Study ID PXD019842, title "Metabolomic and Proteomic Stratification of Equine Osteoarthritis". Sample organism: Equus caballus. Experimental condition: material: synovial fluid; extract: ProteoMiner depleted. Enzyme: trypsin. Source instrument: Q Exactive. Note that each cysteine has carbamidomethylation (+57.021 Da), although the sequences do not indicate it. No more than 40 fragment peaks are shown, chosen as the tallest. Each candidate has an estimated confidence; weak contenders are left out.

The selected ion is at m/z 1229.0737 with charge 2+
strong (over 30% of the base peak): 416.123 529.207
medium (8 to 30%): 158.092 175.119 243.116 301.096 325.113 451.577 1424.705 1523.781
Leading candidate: (+26)-NCDLFEEVGEYDFQNALIVR
Estimated probability: 0.40
Neutral mass: 2456.133 Da
Peak annotations: 175.12 is y1, 1424.71 is y12, 1523.78 is y13, 301.10 is b2, 416.12 is b3, 529.21 is b4, 158.09 is y1-NH3